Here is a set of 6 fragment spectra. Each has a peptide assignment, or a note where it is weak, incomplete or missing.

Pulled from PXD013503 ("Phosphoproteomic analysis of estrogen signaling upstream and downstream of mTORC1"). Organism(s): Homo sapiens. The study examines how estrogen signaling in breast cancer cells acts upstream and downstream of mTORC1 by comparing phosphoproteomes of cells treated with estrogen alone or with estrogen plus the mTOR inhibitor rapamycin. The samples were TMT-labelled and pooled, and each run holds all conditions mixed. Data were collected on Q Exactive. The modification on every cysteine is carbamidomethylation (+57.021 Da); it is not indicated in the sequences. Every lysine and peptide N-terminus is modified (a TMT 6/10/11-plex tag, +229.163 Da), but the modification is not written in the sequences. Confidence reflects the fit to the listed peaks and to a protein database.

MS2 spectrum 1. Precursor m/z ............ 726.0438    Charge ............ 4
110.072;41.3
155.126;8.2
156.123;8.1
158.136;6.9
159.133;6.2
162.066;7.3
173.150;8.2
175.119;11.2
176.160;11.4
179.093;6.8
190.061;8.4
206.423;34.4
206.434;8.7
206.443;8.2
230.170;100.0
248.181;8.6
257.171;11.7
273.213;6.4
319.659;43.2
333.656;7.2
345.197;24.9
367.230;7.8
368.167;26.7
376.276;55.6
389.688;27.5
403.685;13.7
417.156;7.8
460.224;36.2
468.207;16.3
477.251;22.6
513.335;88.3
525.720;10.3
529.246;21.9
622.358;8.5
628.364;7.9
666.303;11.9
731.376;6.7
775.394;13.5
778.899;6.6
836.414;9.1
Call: DDS[+79.9663]HS[+79.9663]AEDS[+79.9663]EDEKEDHK picked at isotope +1, 0.99
Cleavages seen: 6 of 16
From protein: Nuclear ubiquitous casein and cyclin-dependent kinase substrate 1 (NUCKS1, Q9H1E3)
Observed mass: 2900.146 Da (M+1 peak)
Peak labels: 110.07: H immonium, 230.17: whole tag, 257.17: y2++, 333.66: b4-H3PO4++, 345.20: b1, 376.28: y1, 417.16: b5-H3PO4++, 460.22: b2, 513.34: y2, 529.25: b3-H3PO4, 622.36: y6++, 628.36: y3, 666.30: b4-H3PO4, 731.38: internal EDEK, 778.90: y9-H3PO4++, 836.41: y10-H3PO4++

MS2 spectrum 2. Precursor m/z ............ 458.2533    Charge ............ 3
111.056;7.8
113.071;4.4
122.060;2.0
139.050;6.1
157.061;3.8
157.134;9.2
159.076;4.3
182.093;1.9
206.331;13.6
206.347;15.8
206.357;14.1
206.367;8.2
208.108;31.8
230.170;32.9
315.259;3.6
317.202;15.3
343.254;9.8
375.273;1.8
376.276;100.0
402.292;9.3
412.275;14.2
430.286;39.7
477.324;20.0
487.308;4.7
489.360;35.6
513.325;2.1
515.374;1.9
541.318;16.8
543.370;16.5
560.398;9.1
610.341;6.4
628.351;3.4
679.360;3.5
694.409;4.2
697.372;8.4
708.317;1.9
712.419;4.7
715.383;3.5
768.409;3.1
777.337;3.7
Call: LS[+79.9663]ESSALK, 0.75 / LSES[+79.9663]SALK, 0.15 / LSESS[+79.9663]ALK, 0.05
Localization is not certain.
From protein: ATPase WRNIP1 (WRNIP1, Q96S55)
Observed mass: 1371.738 Da
Peak labels (first sequence): 159.08: internal SA, 230.17: whole tag, 315.26: a1, 343.25: b1, 376.28: y1, 412.28: b2-H3PO4, 489.36: y2, 541.32: b3-H3PO4, 543.37: y3-NH3, 560.40: y3, 628.35: b4-H3PO4, 708.32: b4-H2O, 715.38: b5-H3PO4

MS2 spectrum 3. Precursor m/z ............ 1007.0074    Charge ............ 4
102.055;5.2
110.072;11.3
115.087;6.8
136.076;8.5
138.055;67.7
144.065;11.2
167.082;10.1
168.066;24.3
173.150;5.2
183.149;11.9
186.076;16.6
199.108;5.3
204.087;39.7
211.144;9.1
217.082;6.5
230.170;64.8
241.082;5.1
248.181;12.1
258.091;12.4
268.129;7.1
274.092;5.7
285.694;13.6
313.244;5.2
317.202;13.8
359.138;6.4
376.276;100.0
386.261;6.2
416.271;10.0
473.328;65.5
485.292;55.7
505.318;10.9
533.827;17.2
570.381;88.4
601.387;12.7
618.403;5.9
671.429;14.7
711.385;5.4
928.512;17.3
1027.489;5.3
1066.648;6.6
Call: no reliable match
Observed mass: 4024.000 Da

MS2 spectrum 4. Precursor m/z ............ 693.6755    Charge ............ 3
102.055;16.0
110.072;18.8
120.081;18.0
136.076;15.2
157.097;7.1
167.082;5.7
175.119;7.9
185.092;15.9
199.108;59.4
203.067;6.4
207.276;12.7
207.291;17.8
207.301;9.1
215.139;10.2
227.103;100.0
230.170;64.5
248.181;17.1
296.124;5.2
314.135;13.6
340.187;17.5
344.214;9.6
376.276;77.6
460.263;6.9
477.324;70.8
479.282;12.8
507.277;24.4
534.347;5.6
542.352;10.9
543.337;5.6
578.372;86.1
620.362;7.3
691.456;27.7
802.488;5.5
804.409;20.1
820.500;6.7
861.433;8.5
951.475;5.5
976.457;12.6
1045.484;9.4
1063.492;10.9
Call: unassigned
Observed mass: 2078.005 Da

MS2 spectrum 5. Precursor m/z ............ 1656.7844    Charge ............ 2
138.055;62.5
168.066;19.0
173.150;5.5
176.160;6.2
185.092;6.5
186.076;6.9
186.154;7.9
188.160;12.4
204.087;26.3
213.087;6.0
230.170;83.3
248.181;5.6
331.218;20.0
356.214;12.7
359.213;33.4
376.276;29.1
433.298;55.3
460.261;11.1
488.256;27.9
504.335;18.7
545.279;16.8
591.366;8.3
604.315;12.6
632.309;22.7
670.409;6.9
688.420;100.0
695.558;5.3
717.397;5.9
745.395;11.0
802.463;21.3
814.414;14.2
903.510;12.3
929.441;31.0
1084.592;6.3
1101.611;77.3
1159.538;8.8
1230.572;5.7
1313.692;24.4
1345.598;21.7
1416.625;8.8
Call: no peptide assigned
Observed mass: 3311.554 Da

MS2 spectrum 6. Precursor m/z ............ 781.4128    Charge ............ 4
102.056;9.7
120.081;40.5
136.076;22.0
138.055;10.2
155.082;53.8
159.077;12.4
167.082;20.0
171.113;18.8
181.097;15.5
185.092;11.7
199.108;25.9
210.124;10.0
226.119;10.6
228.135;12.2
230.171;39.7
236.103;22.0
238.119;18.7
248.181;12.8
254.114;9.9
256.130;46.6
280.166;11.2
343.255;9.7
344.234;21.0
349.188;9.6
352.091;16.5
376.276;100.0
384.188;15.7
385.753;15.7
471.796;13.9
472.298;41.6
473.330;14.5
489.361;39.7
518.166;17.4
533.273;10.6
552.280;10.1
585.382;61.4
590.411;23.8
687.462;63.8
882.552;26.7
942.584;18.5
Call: no confident match
Observed mass: 3121.622 Da